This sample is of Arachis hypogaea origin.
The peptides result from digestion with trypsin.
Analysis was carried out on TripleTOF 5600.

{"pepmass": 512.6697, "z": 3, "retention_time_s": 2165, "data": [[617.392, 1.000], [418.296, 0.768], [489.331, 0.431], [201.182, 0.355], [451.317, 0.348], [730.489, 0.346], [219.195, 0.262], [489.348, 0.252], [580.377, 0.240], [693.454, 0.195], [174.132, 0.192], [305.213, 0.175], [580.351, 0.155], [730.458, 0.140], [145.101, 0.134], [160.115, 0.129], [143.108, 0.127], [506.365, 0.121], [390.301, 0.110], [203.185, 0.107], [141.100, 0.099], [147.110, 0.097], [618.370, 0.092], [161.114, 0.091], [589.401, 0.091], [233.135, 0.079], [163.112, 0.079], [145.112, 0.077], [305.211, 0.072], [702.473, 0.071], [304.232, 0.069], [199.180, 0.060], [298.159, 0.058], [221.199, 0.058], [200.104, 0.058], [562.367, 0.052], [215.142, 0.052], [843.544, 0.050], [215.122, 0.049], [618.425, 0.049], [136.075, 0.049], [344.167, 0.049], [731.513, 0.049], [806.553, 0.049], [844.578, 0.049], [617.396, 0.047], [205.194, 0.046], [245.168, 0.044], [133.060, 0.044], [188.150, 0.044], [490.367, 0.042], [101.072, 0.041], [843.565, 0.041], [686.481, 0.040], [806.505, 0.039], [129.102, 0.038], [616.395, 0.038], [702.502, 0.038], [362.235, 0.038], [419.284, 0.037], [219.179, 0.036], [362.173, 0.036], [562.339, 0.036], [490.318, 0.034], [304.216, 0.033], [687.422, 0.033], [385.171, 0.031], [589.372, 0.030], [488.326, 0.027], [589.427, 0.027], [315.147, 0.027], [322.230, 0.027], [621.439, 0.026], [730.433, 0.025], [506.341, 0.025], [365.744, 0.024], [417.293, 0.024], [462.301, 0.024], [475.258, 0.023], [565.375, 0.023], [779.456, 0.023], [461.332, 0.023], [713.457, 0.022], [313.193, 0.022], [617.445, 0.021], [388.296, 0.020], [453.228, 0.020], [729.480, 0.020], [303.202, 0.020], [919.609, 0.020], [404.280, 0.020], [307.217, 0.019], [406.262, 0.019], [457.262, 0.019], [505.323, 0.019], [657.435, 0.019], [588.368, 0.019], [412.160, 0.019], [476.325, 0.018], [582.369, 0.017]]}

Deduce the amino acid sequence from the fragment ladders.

Precursor m/z 512.6697, charge 3+, neutral mass 1534.987 Da.

Start at 19.018 (water plus a proton) and follow the y series from the C-terminus:
y1 451.317: +432.299 = K(+304.21)
y2 580.351: +129.034 = E
y3 693.454: +113.103 = L/I
y5 919.609: +226.155 = maybe L/I + L/I
MH+ minus the last y ion: 616.39 = a stretch of undetermined residues

b ions: N-terminus first, starting mass one proton (1.007):
b1 418.296: +417.289 = L/I with the terminal +304.21
b2 489.331: +71.035 = A
b3 617.392: +128.061 = Q
b4 730.489: +113.097 = L/I
b5 843.565: +113.076 = L/I
Gap between the last b ion and the whole peptide (MH+, less water): 674.42 = a stretch of undetermined residues

So the match is (+304.21)-LAQLLIEK(+304.21), and its mass works out to 1534.991 Da. Note that the steps do not separate L from I.

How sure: secure, 99%
Peaks accounted for: 451.317 (y1+), 580.351 (y2+), 693.454 (y3+), 919.609 (y5+), 418.296 (b1+), 489.331 (b2+), 617.392 (b3+), 730.489 (b4+), 843.565 (b5+), 562.339 (y2-H2O+), 713.457 (b4-NH3+), 390.301 (a1+), 461.332 (a2+), 589.401 (a3+), 200.104 (int(AQ)), 101.072 (imm Q), 305.213 (cleaved tag)